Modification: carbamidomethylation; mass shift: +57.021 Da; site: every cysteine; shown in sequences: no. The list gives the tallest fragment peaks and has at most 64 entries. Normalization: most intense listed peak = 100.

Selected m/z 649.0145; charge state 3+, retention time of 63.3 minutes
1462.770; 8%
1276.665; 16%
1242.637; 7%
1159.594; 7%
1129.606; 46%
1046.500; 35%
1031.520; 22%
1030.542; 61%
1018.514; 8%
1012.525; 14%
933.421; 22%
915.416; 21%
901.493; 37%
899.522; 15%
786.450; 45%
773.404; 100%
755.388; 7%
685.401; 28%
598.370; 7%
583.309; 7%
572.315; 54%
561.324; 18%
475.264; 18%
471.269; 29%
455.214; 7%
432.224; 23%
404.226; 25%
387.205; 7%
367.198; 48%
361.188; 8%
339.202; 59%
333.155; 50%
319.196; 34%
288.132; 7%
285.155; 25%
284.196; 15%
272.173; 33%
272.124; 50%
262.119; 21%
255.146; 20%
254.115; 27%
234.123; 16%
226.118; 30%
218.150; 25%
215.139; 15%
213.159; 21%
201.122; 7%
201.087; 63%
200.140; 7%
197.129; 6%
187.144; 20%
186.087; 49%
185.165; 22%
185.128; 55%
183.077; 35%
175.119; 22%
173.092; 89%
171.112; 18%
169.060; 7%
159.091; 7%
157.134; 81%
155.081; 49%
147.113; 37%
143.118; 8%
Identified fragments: {"147.113": "y1 +K", "218.150": "y2 +A", "319.196": "y3 +T", "561.324": "y5 +LE", "773.404": "y7 +PD", "387.205": "y7²⁺", "901.493": "y8 +K", "1030.542": "y9 +E", "1129.606": "y10 +V", "201.087": "b2 +EA", "272.124": "b3 +A", "200.140": "y2-H2O", "201.122": "y2-NH3", "755.388": "y7-H2O", "1012.525": "y9-H2O", "183.077": "b2-H2O", "254.115": "b3-H2O", "367.198": "b4-H2O", "173.092": "a2", "143.118": "int(VA-CO)", "157.134": "int(AL-CO)", "171.112": "int(VA)", "185.128": "int(AL)", "185.165": "int(LV-CO)", "186.087": "int(AN)", "213.159": "int(LV)", "234.123": "int(NF-CO)", "262.119": "int(NF)", "284.196": "int(ALV)", "285.155": "int(VAN)", "333.155": "int(ANF)", "361.188": "int(NFV)", "432.224": "int(VANF)", "455.214": "int(PDLE)"}
Hits:
  EAALVANFVEKPDLETAK (secure)
Molecular formula: C87H141N21O29; Calculated monoisotopic mass: 1944.0204 Da; Error: +0.6 ppm; Intensity explained: 63%; Cleavages seen: 10 of 17; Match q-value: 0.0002; Order taken from the database: E1-A2, L4-F8, P12-D13, L14-E15
Another precursor seems to contribute: FACRPEATLLTLTAQPR [z=3] - y1 175.119, y2 272.173, y4 471.269, y5 572.315, y6 685.401, y7 786.450, b8 933.421, b10 1159.594

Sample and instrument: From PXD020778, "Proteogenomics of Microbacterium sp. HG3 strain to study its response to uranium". Material from Microbacterium sp. was analysed. Recorded for this sample: strain: HG3. Digest: trypsin. Source instrument: Q Exactive HF.